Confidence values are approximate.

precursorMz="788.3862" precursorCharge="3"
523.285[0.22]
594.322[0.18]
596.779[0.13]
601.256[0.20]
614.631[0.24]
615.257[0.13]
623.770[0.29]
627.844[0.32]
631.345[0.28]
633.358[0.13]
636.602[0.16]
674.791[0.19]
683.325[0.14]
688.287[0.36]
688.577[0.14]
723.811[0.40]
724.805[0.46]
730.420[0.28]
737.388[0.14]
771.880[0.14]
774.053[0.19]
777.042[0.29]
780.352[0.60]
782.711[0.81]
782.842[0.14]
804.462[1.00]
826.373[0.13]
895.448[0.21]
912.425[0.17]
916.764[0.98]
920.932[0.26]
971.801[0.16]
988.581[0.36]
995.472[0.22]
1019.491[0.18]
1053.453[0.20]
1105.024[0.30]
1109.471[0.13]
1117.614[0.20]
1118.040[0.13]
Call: [Delta:H(2)C(2)]-KGDTFSC[Carbamidomethyl]MVGHEALPLAFTQK
P(correct): 25%
Runners-up: other, 75%
Measured neutral mass: 2362.137 Da
What each peak is:
ion	m/z
y_4	523.285
y_5	594.322
b_11-17^2	615.257
b_11^2	623.770
y_11^2	627.844
b_12^2	688.287
b_13^2	723.811
b_14^2	780.352
prec-17^3	782.711
y_7	804.462
b_17-17^2	912.425
b_17^2	920.932
y_9	988.581
y_20^2	1105.024
b_10	1109.471
y_10	1117.614

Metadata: The analysed material came from Homo sapiens. Sample conditions: material: esophagogastric junction tissue. Digested with trypsin. Measured on autoflex.